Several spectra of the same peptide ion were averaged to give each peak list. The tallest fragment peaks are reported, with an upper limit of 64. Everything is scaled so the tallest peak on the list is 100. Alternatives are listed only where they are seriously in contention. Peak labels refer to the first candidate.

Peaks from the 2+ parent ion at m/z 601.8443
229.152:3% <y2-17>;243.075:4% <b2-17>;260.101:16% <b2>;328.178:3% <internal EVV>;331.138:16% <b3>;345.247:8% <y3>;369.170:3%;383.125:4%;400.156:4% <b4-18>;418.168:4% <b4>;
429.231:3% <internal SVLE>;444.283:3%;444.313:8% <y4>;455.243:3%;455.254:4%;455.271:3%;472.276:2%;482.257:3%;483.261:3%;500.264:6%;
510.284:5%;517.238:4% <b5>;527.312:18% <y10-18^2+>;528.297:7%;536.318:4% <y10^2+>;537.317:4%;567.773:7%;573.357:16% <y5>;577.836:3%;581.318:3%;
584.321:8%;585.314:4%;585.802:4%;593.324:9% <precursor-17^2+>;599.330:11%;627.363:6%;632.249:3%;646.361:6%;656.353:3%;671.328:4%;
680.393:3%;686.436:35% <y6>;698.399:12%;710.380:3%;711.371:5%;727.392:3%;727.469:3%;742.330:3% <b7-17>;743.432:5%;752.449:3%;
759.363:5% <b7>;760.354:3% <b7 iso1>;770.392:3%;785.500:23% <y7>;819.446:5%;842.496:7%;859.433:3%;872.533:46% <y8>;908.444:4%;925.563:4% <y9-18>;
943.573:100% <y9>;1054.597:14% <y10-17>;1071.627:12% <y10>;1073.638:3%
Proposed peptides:
1. MQASVLEVVVK	0.99
Modified residues: none; Intensity explained: 68%; Bonds covered: 8 of 10

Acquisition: The sample originates from Zea mays. Spectra were acquired by CID fragmentation.